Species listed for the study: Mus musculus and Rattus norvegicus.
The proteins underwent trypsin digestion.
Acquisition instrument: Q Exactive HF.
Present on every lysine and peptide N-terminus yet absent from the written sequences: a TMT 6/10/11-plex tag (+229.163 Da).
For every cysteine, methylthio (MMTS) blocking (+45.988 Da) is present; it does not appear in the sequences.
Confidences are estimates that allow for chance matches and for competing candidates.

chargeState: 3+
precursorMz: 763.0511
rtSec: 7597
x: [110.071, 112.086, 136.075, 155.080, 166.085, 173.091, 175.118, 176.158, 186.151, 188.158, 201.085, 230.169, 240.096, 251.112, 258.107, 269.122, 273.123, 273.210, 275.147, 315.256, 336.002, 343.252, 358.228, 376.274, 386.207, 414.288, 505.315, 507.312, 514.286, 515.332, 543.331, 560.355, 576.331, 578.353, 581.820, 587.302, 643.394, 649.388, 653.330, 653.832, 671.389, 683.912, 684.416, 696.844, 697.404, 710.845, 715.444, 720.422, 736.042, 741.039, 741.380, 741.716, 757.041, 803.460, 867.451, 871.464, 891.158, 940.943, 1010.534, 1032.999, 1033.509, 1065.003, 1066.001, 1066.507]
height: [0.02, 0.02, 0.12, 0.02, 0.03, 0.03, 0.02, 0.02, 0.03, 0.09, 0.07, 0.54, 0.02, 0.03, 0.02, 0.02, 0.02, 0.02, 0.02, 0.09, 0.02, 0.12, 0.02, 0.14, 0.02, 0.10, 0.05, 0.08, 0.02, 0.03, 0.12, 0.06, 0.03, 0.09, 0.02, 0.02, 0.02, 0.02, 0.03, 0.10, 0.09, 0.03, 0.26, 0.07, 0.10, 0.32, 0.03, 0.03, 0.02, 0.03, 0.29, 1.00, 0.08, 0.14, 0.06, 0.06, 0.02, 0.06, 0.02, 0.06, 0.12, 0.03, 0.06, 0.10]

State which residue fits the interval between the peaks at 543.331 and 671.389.
Taking the difference yields 128.058, in agreement with glutamine (Q), residue mass 128.059.

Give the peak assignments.
112.086: Imm-R-NH3; 136.075: Imm-Y; 230.169: cleaved tag; 315.256: a1; 343.252: b1; 376.274: y1; 414.288: b2; 507.312: y2; 514.286: b7 2+; 515.332: a3; 543.331: b3; 578.353: y3; 587.302: b8-NH3 2+; 643.394: a4; 649.388: y4; 653.330: b9 2+; 671.389: b4; 710.845: b10 2+; 720.422: y5; 741.716: precursor-CH4SO 3+; 757.041: precursor-H2O 3+; 803.460: y6-CH4SO; 867.451: y6; 871.464: b6; 1010.534: b7-NH3; 1033.509: y8-CH4SO

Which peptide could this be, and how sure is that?
- LAEQAERYDDM(+15.99)AAAMK, very strong, 98%